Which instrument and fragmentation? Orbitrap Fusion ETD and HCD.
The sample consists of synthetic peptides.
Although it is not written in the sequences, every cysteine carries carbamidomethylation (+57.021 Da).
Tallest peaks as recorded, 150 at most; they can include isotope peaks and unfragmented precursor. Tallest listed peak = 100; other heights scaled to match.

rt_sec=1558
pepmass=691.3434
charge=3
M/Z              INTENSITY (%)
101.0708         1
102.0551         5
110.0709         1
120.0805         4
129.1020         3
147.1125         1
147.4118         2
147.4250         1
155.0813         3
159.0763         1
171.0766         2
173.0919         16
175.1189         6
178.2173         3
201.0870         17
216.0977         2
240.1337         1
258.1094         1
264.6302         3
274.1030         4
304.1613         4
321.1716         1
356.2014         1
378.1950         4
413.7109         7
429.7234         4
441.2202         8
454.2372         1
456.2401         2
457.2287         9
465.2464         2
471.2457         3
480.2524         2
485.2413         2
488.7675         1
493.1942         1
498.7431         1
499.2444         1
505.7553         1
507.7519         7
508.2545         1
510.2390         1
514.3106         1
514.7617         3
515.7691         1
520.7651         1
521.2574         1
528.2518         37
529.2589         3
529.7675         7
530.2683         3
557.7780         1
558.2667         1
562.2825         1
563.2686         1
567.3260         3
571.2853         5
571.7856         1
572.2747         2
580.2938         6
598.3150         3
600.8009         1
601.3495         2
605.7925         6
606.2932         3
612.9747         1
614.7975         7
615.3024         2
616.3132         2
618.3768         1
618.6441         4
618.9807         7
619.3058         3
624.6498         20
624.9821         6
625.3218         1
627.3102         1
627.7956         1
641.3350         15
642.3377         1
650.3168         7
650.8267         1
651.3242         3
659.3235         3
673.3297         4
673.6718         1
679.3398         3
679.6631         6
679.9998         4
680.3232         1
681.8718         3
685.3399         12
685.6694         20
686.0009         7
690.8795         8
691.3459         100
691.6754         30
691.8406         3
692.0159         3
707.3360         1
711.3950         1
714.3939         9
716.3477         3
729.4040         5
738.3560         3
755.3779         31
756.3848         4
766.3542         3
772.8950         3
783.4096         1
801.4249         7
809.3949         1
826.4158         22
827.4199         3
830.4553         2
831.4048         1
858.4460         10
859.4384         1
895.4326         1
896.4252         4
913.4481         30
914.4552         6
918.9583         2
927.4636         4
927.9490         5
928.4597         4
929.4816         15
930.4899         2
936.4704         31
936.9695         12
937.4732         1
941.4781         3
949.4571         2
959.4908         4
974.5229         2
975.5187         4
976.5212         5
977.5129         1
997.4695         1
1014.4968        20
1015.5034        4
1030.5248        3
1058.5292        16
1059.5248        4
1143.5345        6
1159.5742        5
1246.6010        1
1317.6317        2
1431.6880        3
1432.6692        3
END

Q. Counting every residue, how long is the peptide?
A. Peptide length = 18 residues.

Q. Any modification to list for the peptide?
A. Nope.

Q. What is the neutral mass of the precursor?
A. Result 2071.008 Da; calc: (m/z − 1.00728) × 3.

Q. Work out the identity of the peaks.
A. imm(Q) = 101.07 | imm(E) = 102.06 | imm(H) = 110.07 | imm(F) = 120.08 | internal-SA = 159.08 | a2+ = 173.09 | y1+ = 175.12 | b2+ = 201.09 | internal-SQ = 216.10 | internal-QE = 258.11 | y4++ = 264.63 | y2+ = 304.16 | y5++ = 321.17 | y6++ = 378.20 | y7++ = 413.71 | y3+ = 441.22 | b4+ = 454.24 | b8-H2O++ = 456.24 | y8++ = 457.23 | b8++ = 465.25 | y9-H2O++ = 498.74 | y9-H2O++ M+1 = 499.24 | y9++ = 507.75 | y9++ M+1 = 508.25 | y4-H2O+ = 510.24 | internal-PRLF = 514.31 | b9-H2O++ = 520.77 | b9-NH3++ = 521.26 | y4+ = 528.25 | y4+ M+1 = 529.26 | b9++ = 529.77 | b9++ M+1 = 530.27 | y10-H2O++ = 563.27 | b5+ = 567.33 | b10-H2O++ = 571.29 | b10-H2O++ M+1 = 571.79 | y10++ = 572.27 | b10++ = 580.29 | internal-PRLFS = 601.35 | b11-H2O++ = 614.80 | b11-H2O++ M+1 = 615.30 | y16+++ = 624.65 | y16+++ M+1 = 624.98 | y16+++ M+2 = 625.32 | y11-NH3++ = 627.80 | y5+ = 641.34 | y5+ M+1 = 642.34 | b12-H2O++ = 650.32 | b12-H2O++ M+1 = 650.83 | b12++ = 659.32 | precursor-H2O+++ = 685.34 | precursor-NH3+++ = 685.67 | precursor-NH3+++ M+1 = 686.00 | precursor+++ = 691.35 | precursor+++ M+1 = 691.68 | precursor+++ M+2 = 692.02 | b13-H2O++ = 707.34 | b6+ = 714.39 | b13++ = 716.35 | internal-PRLFSQ = 729.40 | y6-NH3+ = 738.36 | y6+ = 755.38 | y6+ M+1 = 756.38 | b14++ = 772.90 | b7-H2O+ = 783.41 | b7+ = 801.42 | y7-NH3+ = 809.39 | y7+ = 826.42 | y7+ M+1 = 827.42 | y8-H2O+ = 895.43 | y8-NH3+ = 896.43 | y8+ = 913.45 | y8+ M+1 = 914.46 | y16-H2O++ = 927.46 | y16-NH3++ = 927.95 | y16-NH3++ M+1 = 928.46 | b8+ = 929.48 | b8+ M+1 = 930.49 | y16++ = 936.47 | y16++ M+1 = 936.97 | y16++ M+2 = 937.47 | b17++ = 949.46 | y9-NH3+ = 997.47 | y9+ = 1014.50 | y9+ M+1 = 1015.50 | a9+ = 1030.52 | b9+ = 1058.53 | b9+ M+1 = 1059.52 | y10+ = 1143.53 | b10+ = 1159.57 | b11+ = 1246.60 | b12+ = 1317.63 | b13+ = 1431.69 | b13+ M+1 = 1432.67

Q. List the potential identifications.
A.
  AEPRLFSQETSANISHER | secure, 99%